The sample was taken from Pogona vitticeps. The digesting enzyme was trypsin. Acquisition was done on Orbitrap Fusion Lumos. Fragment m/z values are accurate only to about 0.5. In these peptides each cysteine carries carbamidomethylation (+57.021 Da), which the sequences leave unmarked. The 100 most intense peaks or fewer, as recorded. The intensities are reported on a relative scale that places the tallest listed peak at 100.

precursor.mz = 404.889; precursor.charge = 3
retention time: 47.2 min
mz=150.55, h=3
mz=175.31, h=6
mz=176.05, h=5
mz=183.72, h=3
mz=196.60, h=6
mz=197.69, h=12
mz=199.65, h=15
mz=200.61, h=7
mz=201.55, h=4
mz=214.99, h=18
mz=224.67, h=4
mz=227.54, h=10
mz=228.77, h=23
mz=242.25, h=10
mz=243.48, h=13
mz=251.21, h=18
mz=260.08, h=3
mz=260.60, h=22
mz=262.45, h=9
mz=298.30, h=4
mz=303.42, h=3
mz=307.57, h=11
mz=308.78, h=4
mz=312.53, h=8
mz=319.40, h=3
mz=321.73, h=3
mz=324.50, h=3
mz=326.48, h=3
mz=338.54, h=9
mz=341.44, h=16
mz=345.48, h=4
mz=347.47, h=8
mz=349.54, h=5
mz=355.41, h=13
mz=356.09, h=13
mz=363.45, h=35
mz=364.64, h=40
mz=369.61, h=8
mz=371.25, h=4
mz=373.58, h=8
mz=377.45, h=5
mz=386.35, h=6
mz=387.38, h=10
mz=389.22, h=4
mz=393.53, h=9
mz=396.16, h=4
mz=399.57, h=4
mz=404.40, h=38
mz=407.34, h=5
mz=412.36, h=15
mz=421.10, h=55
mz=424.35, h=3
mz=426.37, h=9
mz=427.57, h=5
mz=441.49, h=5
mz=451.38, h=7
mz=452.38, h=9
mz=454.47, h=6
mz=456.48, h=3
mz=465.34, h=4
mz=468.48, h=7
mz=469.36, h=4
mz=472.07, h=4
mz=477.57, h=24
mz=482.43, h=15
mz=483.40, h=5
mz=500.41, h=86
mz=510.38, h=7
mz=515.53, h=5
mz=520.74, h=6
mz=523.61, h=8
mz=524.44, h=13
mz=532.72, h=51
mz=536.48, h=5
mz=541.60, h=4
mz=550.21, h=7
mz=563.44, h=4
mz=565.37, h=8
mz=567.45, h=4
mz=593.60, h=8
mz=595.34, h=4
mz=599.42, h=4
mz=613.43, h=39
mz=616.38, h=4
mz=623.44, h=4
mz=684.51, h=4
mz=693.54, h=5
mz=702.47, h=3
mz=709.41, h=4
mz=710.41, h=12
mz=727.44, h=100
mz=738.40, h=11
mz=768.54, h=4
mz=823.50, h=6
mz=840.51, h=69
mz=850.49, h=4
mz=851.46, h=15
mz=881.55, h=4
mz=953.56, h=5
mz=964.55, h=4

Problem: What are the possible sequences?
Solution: MQILNIHTSR 99%

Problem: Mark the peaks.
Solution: 175.31 (y1), 242.25 (b2-H2O), 243.48 (y6^3), 260.08 (b2), 262.45 (y2), 307.57 (y5^2), 363.45 (y3), 364.64 (y6^2), 421.10 (y7^2), 477.57 (y8^2), 482.43 (y4-H2O), 500.41 (y4), 613.43 (y5), 710.41 (y6-NH3), 727.44 (y6), 840.51 (y7), 850.49 (b7), 953.56 (y8)

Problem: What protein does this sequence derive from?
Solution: Vesicle-fusing ATPase (NSF, A0A6J0U1B5), residues 404 to 413.

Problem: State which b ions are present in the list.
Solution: b2 and b7.

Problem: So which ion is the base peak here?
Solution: Identity of m/z 727.44: y6 - the last 6 residues (NIHTSR), charge 1+.